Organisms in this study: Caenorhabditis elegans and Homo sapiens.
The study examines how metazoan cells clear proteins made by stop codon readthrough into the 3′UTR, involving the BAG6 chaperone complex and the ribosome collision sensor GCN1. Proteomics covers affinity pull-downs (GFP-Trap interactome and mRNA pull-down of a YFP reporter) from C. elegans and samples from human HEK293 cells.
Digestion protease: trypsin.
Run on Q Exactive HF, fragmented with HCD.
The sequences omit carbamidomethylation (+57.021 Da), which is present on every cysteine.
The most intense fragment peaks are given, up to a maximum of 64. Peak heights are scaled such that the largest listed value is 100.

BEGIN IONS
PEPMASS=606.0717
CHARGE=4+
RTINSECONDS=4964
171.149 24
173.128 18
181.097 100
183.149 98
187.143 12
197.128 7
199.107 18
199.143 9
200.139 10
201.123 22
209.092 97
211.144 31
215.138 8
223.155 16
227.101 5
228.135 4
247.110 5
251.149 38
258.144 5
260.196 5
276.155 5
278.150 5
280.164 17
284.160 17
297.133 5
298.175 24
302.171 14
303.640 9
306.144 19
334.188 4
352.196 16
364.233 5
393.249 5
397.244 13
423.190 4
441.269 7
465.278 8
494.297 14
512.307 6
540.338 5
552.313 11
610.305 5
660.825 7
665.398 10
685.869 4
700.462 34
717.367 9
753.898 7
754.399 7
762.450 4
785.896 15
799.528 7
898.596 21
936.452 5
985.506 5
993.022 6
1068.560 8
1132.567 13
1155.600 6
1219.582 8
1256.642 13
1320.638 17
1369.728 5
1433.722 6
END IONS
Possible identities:
#1 EPPLSLTIHLTSPVVREEM[Oxidation]EK, 99%
Modifications: oxidation on M19 | Molecular formula: C106H177N27O35S | Calculated monoisotopic mass: 2420.2621 Da | Precursor mass error: -1.8 ppm | Explained intensity: 42% | Protein match: Interleukin enhancer-binding factor 3 (ILF3, Q12906) | Position in protein: 162-182 | Observed mass: 2420.258 Da | Order not fixed by the main ion series: E1-P2, P3-L4, S5-I8, P13-V14, V15-E18, E20-K21
Annotated peaks:
199.107 a2
209.092 b2-H2O
227.101 b2
258.144 y2-H2O
276.155 y2
280.164 int(PLS-H2O)
284.160 int(SPV)
298.175 int(PLS)
302.171 int(SLT)
306.144 b3-H2O
334.188 int(TIH-H2O)
352.196 int(TIH)
364.233 int(IHL)
423.190 y3
465.278 int(LTIH)
512.307 int(PLSLT)
610.305 y10++
660.825 y11++
717.367 y12++
753.898 y13-CH4SO++
754.399 y13-CH4SO++ isotope
785.896 y13++
936.452 y7
993.022 y17++
1068.560 y9-CH4SO
1132.567 y9
1155.600 y10-CH4SO
1219.582 y10
1256.642 y11-CH4SO
1320.638 y11
1369.728 y12-CH4SO
1433.722 y12